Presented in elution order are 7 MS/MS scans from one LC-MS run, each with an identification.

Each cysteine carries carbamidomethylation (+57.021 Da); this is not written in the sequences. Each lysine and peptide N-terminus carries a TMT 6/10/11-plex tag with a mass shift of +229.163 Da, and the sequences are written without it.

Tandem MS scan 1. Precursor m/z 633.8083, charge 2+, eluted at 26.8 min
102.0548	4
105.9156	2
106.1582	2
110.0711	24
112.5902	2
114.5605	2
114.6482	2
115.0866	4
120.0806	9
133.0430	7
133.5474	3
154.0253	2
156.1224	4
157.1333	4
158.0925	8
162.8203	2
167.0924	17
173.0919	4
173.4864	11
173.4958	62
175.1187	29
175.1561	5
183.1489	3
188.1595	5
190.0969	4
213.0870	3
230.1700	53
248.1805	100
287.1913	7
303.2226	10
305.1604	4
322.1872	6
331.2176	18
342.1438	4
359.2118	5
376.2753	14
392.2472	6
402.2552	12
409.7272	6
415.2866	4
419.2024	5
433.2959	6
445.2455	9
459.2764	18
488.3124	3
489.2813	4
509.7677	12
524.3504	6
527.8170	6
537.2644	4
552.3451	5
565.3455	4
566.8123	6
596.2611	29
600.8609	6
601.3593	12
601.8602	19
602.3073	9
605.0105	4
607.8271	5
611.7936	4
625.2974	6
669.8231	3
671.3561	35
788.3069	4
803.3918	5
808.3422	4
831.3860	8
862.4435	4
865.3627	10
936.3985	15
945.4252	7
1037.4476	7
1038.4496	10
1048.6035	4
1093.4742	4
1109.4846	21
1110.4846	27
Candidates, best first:
1. TAGPDCNFR	99%
Modified residues: only the fixed ones
Formula: C50[13C]4H84N15[15N]O17S
Labelled peaks: 175.1187 y1, 322.1872 y2, 596.2611 y4, 808.3422 y6, 865.3627 y7, 936.3985 y8, 331.2176 b1, 402.2552 b2, 459.2764 b3, 671.3561 b5, 831.3860 b6, 945.4252 b7, 158.0925 y1-NH3, 305.1604 y2-NH3, 419.2024 y3-NH3, 303.2226 a1, 803.3918 a6, 625.2974 prec-NH3(2+), 120.0806 F immonium, 133.0430 C(cam) immonium, 230.1700 cleaved tag

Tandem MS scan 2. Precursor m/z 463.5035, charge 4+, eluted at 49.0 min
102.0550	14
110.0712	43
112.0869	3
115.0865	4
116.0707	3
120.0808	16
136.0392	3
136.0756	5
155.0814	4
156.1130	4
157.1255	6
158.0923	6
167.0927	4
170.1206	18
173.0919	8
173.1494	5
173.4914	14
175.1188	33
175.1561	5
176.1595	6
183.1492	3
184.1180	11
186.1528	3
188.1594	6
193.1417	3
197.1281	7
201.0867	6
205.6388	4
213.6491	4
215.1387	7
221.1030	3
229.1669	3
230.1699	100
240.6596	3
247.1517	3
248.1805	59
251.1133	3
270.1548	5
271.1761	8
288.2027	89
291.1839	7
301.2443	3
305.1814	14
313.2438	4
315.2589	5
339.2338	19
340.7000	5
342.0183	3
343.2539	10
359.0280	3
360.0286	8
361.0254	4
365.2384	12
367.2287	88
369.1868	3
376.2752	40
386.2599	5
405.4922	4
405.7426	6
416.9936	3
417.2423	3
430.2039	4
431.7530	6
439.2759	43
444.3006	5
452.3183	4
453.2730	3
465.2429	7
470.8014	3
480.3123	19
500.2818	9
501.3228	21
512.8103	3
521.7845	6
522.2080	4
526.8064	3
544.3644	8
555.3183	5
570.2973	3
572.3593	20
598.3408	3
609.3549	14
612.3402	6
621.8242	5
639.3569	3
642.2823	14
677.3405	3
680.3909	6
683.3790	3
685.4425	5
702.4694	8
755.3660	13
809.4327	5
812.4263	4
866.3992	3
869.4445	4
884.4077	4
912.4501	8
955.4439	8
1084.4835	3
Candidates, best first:
1. HLEAELGSERPDLR	99%
Modified residues: only the fixed ones
Formula: C76[13C]4H132N23[15N]O26
Labelled peaks: 175.1188 y1, 288.2027 y2, 500.2818 y4, 465.2429 y8(2+), 521.7845 y9(2+), 621.8242 y11(2+), 367.2287 b1, 184.1180 b1(2+), 480.3123 b2, 240.6596 b2(2+), 609.3549 b3, 305.1814 b3(2+), 680.3909 b4, 340.7000 b4(2+), 809.4327 b5, 158.0923 y1-NH3, 271.1761 y2-NH3, 639.3569 y5-NH3, 912.4501 y8-NH3, 677.3405 y12-H2O(2+), 339.2338 a1, 452.3183 a2, 369.1868 int RPD, 430.2039 int GSER, 102.0550 E immonium, 110.0712 H immonium, 112.0869 R-NH3 immonium, 230.1699 cleaved tag

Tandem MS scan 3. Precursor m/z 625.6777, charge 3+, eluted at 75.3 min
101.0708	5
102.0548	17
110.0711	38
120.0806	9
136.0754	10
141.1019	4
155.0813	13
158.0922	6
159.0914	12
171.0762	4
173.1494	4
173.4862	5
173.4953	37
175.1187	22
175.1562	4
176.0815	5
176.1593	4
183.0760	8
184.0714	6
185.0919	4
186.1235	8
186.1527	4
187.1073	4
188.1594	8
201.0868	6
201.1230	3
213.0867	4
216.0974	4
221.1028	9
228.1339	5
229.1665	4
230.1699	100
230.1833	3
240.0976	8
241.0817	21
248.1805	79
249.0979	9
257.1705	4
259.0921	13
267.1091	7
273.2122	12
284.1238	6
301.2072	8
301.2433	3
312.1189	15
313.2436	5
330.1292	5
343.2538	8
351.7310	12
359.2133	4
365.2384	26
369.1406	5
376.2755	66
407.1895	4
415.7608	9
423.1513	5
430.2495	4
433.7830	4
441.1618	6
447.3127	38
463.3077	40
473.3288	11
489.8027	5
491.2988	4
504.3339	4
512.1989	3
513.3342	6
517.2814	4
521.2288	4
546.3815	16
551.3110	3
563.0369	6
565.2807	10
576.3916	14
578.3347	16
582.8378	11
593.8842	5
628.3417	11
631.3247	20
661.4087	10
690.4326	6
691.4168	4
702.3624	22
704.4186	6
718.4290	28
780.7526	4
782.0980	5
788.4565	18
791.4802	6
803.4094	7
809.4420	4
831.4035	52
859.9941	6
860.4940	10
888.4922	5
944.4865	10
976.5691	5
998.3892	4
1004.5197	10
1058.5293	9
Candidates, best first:
1. EASNAEINVGDVAK	99%
Modified residues: only the fixed ones
Formula: C74[13C]8H137N19[15N]2O28
Labelled peaks: 376.2755 y1, 447.3127 y2, 546.3815 y3, 661.4087 y4, 718.4290 y5, 359.2133 b1, 430.2495 b2, 517.2814 b3, 631.3247 b4, 702.3624 b5, 831.4035 b6, 944.4865 b7, 1058.5293 b8, 578.3347 y9-H2O(2+), 803.4094 a6, 102.0548 E immonium, 230.1699 cleaved tag

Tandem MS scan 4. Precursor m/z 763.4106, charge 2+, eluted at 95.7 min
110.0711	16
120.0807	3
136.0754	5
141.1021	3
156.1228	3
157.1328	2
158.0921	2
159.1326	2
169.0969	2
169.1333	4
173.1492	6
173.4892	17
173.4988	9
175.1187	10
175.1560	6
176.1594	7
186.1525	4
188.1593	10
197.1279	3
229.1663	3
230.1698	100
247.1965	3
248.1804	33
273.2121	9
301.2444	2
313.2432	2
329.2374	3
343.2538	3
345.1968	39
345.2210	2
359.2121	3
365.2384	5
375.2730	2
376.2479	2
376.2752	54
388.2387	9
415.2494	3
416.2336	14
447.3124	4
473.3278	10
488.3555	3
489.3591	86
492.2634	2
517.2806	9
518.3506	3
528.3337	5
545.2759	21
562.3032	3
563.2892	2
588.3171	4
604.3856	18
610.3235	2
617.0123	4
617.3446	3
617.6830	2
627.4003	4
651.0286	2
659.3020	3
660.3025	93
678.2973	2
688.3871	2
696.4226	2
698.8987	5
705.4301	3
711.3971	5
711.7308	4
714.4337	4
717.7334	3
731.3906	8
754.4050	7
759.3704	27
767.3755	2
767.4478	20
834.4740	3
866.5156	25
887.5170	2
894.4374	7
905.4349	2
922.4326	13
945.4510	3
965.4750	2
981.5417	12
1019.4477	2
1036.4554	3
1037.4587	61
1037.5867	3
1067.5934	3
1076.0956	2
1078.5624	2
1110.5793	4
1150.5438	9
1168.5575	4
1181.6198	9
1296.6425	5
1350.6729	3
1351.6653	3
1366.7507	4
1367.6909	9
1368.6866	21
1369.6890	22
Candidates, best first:
1. DAEDVYDLK	99%
Modified residues: only the fixed ones
Formula: C62[13C]8H110N12[15N]2O23
Labelled peaks: 376.2752 y1, 489.3591 y2, 604.3856 y3, 767.4478 y4, 866.5156 y5, 981.5417 y6, 1110.5793 y7, 1181.6198 y8, 345.1968 b1, 416.2336 b2, 545.2759 b3, 660.3025 b4, 759.3704 b5, 922.4326 b6, 1037.4587 b7, 1150.5438 b8, 1019.4477 b7-H2O, 388.2387 a2, 517.2806 a3, 894.4374 a6, 754.4050 prec-H2O(2+), 136.0754 Y immonium, 230.1698 cleaved tag

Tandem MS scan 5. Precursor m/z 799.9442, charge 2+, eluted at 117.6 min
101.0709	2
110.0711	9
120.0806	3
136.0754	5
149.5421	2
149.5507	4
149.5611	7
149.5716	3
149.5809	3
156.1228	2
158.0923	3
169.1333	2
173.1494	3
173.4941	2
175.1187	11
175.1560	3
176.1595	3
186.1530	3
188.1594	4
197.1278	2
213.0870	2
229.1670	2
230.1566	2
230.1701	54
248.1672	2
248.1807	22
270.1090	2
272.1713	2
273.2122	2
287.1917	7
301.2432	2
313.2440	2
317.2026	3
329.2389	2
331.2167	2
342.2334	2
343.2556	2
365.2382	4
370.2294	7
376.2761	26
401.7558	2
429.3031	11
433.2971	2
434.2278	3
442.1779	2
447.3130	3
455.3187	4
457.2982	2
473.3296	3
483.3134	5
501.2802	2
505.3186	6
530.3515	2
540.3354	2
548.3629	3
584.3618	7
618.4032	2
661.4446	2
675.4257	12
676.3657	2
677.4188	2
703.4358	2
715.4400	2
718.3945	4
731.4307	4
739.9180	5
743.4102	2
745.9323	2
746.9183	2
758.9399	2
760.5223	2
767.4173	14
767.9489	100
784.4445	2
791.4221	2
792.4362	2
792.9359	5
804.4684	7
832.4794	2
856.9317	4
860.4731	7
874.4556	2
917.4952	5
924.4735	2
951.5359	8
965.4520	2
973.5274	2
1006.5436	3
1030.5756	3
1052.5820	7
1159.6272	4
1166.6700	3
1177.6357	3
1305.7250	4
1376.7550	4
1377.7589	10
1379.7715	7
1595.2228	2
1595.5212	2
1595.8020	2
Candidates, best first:
1. GM[Oxidation]ITFEGLEK	99%
Modified residues: oxidation on M2
Formula: C66[13C]8H121N13[15N]2O21S
Labelled peaks: 376.2761 y1, 505.3186 y2, 618.4032 y3, 675.4257 y4, 804.4684 y5, 951.5359 y6, 1052.5820 y7, 287.1917 b1, 434.2278 b2, 924.4735 b6, 370.2294 b2-CH4SO, 483.3134 b3-CH4SO, 584.3618 b4-CH4SO, 731.4307 b5-CH4SO, 860.4731 b6-CH4SO, 917.4952 b7-CH4SO, 1030.5756 b8-CH4SO, 1159.6272 b9-CH4SO, 767.9489 prec-CH4SO(2+), 120.0806 F immonium, 230.1701 cleaved tag

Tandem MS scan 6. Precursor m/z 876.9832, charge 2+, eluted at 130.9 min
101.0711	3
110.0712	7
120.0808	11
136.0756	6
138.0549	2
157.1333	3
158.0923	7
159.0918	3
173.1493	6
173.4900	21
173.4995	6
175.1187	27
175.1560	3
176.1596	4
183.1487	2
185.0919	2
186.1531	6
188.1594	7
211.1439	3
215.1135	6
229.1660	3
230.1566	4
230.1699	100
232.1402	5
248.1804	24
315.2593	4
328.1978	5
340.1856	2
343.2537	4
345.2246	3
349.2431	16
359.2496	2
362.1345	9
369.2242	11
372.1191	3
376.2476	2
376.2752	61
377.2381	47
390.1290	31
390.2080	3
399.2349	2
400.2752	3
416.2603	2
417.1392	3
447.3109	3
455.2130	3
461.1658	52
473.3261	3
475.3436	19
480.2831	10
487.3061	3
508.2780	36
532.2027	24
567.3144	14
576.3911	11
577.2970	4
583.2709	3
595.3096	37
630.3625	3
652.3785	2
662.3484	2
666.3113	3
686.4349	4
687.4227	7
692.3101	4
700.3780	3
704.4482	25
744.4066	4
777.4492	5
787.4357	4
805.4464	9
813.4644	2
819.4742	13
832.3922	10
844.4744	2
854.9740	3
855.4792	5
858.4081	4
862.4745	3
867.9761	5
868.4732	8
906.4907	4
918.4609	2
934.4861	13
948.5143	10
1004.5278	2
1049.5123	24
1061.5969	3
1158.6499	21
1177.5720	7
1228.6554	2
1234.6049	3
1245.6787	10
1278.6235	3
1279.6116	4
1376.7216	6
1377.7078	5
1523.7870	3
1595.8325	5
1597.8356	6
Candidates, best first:
1. FMSPLEDQTVK	99%
Modified residues: only the fixed ones
Formula: C73[13C]8H131N15[15N]2O23S
Labelled peaks: 376.2752 y1, 475.3436 y2, 576.3911 y3, 704.4482 y4, 819.4742 y5, 948.5143 y6, 1061.5969 y7, 1158.6499 y8, 1245.6787 y9, 1376.7216 y10, 377.2381 b1, 508.2780 b2, 595.3096 b3, 805.4464 b5, 934.4861 b6, 1049.5123 b7, 1177.5720 b8, 1278.6235 b9, 359.2496 y1-NH3, 686.4349 y4-H2O, 687.4227 y4-NH3, 1228.6554 y9-NH3, 577.2970 b3-H2O, 787.4357 b5-H2O, 349.2431 a1, 480.2831 a2, 567.3144 a3, 777.4492 a5, 906.4907 a6, 867.9761 prec-H2O(2+), 868.4732 prec-NH3(2+), 183.1487 int PL-CO, 185.0919 int SP, 211.1439 int PL, 340.1856 int PLE, 455.2130 int PLED, 583.2709 int PLEDQ, 101.0711 Q immonium, 120.0808 F immonium, 230.1699 cleaved tag

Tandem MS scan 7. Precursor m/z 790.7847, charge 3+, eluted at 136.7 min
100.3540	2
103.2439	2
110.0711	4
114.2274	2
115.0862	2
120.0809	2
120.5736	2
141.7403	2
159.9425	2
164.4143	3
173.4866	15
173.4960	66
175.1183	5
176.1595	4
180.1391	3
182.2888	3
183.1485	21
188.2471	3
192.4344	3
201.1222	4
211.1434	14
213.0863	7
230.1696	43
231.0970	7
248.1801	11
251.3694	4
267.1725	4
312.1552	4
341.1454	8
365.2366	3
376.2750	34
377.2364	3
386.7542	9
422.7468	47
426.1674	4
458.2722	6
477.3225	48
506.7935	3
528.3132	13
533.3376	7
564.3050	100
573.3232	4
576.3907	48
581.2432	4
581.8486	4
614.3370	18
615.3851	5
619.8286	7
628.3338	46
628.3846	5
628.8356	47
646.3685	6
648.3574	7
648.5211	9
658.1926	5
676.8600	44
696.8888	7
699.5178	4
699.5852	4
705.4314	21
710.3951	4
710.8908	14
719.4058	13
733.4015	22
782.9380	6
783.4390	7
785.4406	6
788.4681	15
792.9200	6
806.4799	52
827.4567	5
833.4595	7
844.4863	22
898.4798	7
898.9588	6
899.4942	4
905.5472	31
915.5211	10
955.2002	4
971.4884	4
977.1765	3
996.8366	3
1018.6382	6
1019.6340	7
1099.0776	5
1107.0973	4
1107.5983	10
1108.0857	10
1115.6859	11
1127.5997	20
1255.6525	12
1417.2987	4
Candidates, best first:
1. FRVPDAPDQPIVTEVTK	99%
Modified residues: only the fixed ones
Formula: C102[13C]8H178N24[15N]2O31
Labelled peaks: 376.2750 y1, 477.3225 y2, 576.3907 y3, 705.4314 y4, 806.4799 y5, 905.5472 y6, 1018.6382 y7, 1115.6859 y8, 377.2364 b1, 533.3376 b2, 267.1725 b2(2+), 365.2366 b4(2+), 844.4863 b5, 422.7468 b5(2+), 915.5211 b6, 506.7935 b7(2+), 1127.5997 b8, 564.3050 b8(2+), 1255.6525 b9, 628.3338 b9(2+), 676.8600 b10(2+), 733.4015 b11(2+), 782.9380 b12(2+), 833.4595 b13(2+), 788.4681 y5-H2O, 719.4058 y11-H2O(2+), 615.3851 b3-NH3, 827.4567 b5-NH3, 183.1485 int PI-CO, 201.1222 int VT, 211.1434 int PI, 213.0863 int PD, 231.0970 int TE, 312.1552 int VPD, 341.1454 int PDQ, 120.0809 F immonium, 230.1696 cleaved tag, 628.8356 b9(2+) 13C, 783.4390 b12(2+) 13C, 1019.6340 y7 13C

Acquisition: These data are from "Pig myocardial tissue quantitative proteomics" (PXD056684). The sample material stems from Sus scrofa domesticus. Sample conditions: strain: Large White; material: myocardial tissue. Proteolysis was carried out with trypsin. Tandem mass spectra were obtained on Orbitrap Fusion by means of HCD fragmentation.